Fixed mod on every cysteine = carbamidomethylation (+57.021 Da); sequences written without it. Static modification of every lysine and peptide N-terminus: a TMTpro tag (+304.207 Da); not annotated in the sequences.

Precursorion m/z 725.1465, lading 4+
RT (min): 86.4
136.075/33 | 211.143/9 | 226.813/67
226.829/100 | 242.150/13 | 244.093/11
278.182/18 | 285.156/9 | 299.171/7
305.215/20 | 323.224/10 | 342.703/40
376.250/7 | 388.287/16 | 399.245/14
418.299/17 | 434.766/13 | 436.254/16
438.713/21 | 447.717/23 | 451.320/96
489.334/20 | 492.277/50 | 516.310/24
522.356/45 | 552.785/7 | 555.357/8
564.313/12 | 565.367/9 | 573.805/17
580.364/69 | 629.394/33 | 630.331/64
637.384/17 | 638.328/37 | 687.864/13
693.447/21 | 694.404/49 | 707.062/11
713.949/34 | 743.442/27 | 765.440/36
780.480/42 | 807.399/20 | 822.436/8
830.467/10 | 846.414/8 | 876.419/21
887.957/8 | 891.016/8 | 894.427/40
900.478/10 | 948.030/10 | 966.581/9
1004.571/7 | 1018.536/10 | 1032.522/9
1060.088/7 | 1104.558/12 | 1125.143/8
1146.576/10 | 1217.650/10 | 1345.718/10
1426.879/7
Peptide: MQENSPLLQLQNVGYLAGDAK, 99%
Calculated monoisotopic mass: 2896.5614 Da; Error: -1.5 ppm; Backbone bonds with an ion: 12 of 20; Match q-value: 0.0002
Fragment assignments:
- 136.08: imm. Y
- 242.15: int(LAG)
- 244.09: int(AGD)
- 305.22: intact tag
- 436.25: b1
- 451.32: y1
- 522.36: y2
- 564.31: b2
- 565.37: int(PLLQL)
- 637.38: y3
- 694.40: y4
- 765.44: y5
- 807.40: b4
- 876.42: b5-H2O
- 894.43: b5
- 1104.56: b7
- 1217.65: b8
- 1345.72: b9

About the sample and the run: The enzyme used for digestion was trypsin. Mass spectrometer: Orbitrap Fusion Lumos.